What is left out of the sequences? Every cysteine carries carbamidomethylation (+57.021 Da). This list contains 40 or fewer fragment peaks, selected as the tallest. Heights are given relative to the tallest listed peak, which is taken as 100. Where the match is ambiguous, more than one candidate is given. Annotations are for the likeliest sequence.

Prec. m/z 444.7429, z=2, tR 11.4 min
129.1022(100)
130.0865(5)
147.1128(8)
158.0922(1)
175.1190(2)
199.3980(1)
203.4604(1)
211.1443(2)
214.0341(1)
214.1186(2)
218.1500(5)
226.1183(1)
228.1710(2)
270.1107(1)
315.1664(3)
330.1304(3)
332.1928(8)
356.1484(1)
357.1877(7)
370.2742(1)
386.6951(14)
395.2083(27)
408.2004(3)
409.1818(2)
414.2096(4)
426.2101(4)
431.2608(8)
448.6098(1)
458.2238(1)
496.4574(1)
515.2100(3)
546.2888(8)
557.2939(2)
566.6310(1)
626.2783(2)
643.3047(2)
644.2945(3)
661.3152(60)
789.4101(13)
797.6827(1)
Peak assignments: 129.10 y1-H2O | 130.09 y1-NH3 | 147.11 y1 | 211.14 b2-NH3 | 214.12 int. VN | 218.15 y2 | 228.17 b2 | 315.17 y3-NH3 | 330.13 int. DDV | 332.19 y3 | 386.70 y7-NH3++ | 395.21 y7++ | 431.26 y4 | 458.22 b4 | 546.29 y5 | 557.29 b5 | 643.30 y6-H2O | 644.29 y6-NH3 | 661.32 y6 | 789.41 y7
Possible identities:
1. VKDDVNAK: 99%
Mods: none; Elemental formula: C37H65N11O14; Backbone bonds with an ion: 7 of 7; From protein: Ankyrin-1-like isoform X1 (LOC113497879, A0A7E5VYS0); Residues: 1733-1740; Organism: Trichoplusia ni; Observed mass: 887.471 Da; Order taken from the database: none

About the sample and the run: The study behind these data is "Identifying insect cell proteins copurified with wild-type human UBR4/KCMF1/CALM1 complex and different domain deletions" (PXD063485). The sample was obtained from Trichoplusia ni. Experimental condition: strain: High Five cells; material: purified recombinant human UBR4/KCMF1/CALM1 complex with copurified insect proteins; extract: HisTrap affinity and size-exclusion purification. Enzymatic digestion was performed using trypsin. The fragmentation method was HCD, and the measurements were made on Orbitrap Exploris 480.